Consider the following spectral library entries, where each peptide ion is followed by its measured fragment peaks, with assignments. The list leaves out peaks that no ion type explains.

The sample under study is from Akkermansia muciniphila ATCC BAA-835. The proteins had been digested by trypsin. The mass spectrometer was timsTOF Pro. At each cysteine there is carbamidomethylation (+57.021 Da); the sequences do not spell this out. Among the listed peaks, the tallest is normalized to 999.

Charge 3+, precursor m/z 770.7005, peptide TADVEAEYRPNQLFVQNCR
BEGIN PEAKS
(2310.083 999) = p
(1794.864 333) = y14
(2138.006 321) = y17
(1923.910 321) = y15
(1594.785 167) = y12
(1723.832 159) = y13
(387.187 94) = b4
(2022.963 93) = y16
(516.230 87) = b5
(288.121 86) = b3
(823.386 78) = y6
(765.031 70) = p-NH3+++
(1487.708 56) = b13
(817.892 55) = b14++
(716.367 48) = y11++
(1906.893 39) = y15-NH3
(687.813 37) = b12++
(577.248 29) = y4
(587.269 26) = b6
(638.320 24) = y10++
(867.429 23) = b15++
(449.191 19) = y3
(415.180 18) = int(ADVE)
(359.195 18) = a4
(338.663 15) = y5++
(1064.537 14) = y8
(858.427 14) = b15-H2O++
(468.737 13) = y7++
END PEAKS
Confidence in the match: 99%